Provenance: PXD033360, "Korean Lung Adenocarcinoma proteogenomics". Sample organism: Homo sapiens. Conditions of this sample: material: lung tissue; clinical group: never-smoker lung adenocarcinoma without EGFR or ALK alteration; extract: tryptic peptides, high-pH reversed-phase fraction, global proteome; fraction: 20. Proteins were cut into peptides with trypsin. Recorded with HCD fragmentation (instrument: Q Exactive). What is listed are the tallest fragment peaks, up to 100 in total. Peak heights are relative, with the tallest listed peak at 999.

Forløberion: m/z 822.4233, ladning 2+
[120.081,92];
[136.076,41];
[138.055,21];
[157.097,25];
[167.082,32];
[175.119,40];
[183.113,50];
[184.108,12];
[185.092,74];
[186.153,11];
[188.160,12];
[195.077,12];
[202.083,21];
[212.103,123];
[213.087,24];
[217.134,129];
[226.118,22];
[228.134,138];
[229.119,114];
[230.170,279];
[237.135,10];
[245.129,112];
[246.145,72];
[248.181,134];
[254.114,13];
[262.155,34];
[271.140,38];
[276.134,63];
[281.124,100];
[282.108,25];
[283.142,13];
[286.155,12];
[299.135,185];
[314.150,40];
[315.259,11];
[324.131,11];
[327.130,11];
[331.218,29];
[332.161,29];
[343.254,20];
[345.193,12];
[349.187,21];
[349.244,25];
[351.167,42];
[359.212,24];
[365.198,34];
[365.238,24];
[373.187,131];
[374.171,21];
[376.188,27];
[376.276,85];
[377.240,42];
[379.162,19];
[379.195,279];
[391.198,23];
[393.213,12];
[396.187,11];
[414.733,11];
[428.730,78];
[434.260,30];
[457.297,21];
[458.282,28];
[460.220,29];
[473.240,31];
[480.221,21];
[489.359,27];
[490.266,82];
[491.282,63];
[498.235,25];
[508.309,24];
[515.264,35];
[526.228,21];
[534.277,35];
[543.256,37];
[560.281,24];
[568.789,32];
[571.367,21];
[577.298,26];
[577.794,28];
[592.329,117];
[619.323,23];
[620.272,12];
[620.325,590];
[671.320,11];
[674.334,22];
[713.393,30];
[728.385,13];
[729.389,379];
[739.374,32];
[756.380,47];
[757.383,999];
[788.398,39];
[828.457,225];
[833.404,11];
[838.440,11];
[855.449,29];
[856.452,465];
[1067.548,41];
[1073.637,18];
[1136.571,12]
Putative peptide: [TMT6plex]-FGGEHVPNSPFQV
Reliability: firm
Lower-ranked matches: n/a
Formula: C73[13C]4H111N18[15N]O21
Calculated monoisotopic mass: 1642.8306 Da
Precursor mass error: +0.9 ppm
Share of listed intensity explained: 77%
Termini: one end was not made by the enzyme
Fragment annotation: 246.145 = y2; 393.213 = y3; 490.266 = y4; 577.298 = y5; 788.398 = y7; 377.240 = b1; 434.260 = b2; 491.282 = b3; 620.325 = b4; 757.383 = b5; 856.452 = b6; 428.730 = b6^2; 1067.548 = b8; 534.277 = b8^2; 577.794 = b9^2; 228.134 = y2-H2O; 229.119 = y2-NH3; 376.188 = y3-NH3; 473.240 = y4-NH3; 739.374 = b5-H2O; 838.440 = b6-H2O; 1136.571 = b9-H2O; 568.789 = b9-H2O^2; 349.244 = a1; 592.329 = a4; 729.389 = a5; 828.457 = a6; 157.097 = SP-CO internal; 167.082 = SP-H2O internal; 184.108 = PN-CO internal; 185.092 = SP internal; 202.083 = NS internal; 212.103 = PN internal; 217.134 = PF-CO internal; 237.135 = HV internal; 245.129 = PF internal; 276.134 = FQ internal; 281.124 = PNS-H2O internal; 299.135 = PNS internal; 314.150 = SPF-H2O internal; 324.131 = GEH internal; 332.161 = SPF internal; 373.187 = PFQ internal; 396.187 = PNSP internal; 460.220 = SPFQ internal; 543.256 = PNSPF internal; 671.320 = PNSPFQ internal; 120.081 = F immonium; 230.170 = intact tag